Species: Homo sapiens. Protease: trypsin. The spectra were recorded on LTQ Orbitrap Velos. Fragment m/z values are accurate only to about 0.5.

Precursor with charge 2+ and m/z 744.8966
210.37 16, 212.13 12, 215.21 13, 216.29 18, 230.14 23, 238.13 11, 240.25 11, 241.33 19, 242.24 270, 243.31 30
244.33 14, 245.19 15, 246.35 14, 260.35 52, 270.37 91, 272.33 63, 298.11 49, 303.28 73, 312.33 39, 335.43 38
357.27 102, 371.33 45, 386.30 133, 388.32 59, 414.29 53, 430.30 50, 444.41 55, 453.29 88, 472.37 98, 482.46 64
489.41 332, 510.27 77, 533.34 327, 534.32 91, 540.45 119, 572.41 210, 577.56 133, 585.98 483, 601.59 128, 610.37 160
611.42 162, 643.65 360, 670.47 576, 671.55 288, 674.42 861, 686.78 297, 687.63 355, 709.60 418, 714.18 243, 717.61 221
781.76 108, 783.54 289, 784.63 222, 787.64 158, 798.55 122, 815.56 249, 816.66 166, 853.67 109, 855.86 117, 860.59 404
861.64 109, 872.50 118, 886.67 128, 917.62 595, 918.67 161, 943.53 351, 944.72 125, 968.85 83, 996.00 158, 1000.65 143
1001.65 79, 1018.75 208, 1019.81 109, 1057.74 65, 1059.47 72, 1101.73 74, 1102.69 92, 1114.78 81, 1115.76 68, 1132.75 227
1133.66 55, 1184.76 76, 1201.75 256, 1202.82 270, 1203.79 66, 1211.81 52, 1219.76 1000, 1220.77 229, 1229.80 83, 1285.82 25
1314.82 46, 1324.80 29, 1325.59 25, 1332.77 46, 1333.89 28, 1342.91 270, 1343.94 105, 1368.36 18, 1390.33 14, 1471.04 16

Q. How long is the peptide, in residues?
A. Its length is 13 residues.

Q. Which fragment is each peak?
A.
m/z 242.24: a2 or y2-18
m/z 260.35: y2
m/z 270.37: b2
m/z 357.27: b3
m/z 371.33: y3-17
m/z 388.32: y3
m/z 453.29: b4-18
m/z 472.37: y4-17
m/z 489.41: y4
m/z 572.41: b5
m/z 610.37: y11^2
m/z 611.42: b6-18
m/z 674.42: y6
m/z 798.55: b7-17
m/z 815.56: b7
m/z 816.66: b7 M+1
m/z 860.59: y7
m/z 861.64: y7 M+1
m/z 872.50: b8
m/z 917.62: y8
m/z 918.67: y8 M+1
m/z 1000.65: b9
m/z 1018.75: y9
m/z 1019.81: y9 M+1
m/z 1101.73: b10
m/z 1132.75: y10
m/z 1133.66: y10 M+1
m/z 1201.75: y11-18 or a11
m/z 1211.81: b11-18
m/z 1219.76: y11
m/z 1220.77: y11 M+1
m/z 1229.80: b11
m/z 1324.80: b12-18
m/z 1332.77: y12
m/z 1333.89: y12 M+1
m/z 1342.91: b12
m/z 1343.94: b12 M+1

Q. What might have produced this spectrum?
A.
- (+57.02)-VLSNTGWGQTQIK 85%

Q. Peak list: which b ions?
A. b2, b3, b5, b7, b8, b9, b10, b11 and b12.

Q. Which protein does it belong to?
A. Trinucleotide repeat-containing gene 6B protein (TNRC6B, Q9UPQ9), residues 617 to 629.

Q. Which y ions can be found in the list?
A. y2, y3, y4, y6, y7, y8, y9, y10, y11 and y12.